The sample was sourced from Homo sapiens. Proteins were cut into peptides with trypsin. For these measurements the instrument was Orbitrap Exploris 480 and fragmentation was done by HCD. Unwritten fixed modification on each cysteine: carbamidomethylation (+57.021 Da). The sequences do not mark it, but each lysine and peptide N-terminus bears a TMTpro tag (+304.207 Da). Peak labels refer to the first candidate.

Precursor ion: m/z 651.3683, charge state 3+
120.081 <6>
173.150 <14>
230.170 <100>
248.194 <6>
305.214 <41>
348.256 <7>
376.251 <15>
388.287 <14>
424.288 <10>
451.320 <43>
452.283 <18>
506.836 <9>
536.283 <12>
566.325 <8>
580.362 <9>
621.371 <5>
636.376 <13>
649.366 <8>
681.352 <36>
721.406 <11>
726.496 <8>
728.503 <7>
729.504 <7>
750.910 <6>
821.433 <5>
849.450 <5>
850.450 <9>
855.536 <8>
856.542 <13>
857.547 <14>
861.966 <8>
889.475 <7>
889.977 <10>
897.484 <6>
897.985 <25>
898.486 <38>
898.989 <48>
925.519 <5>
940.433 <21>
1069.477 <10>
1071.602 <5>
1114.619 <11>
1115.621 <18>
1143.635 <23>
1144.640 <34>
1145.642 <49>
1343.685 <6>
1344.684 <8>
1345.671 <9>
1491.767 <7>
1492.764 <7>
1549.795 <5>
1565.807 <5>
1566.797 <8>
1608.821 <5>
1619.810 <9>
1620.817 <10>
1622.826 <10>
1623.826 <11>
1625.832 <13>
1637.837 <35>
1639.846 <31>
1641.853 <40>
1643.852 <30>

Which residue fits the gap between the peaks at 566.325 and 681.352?
Gap 115.027: aspartate (D), residue mass 115.027.

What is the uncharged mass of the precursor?
Result 1951.083 Da; calc: (m/z − 1.00728) × 3.

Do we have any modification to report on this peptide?
No, none.

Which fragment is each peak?
y1 = 451.320; whole tag = 305.214; b3 = 681.352; b6 = 940.433; b1 = 452.283; y6^2 = 636.376; a1 = 424.288; b7 = 1069.477; y3^2 = 506.836; b2 = 566.325; imm. F = 120.081; y8^2 = 750.910

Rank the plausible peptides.
FNDGSDEKK [0.99]

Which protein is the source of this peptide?
ATP synthase F(1) complex subunit alpha, mitochondrial (ATP5F1A, P25705), residues 232 to 240.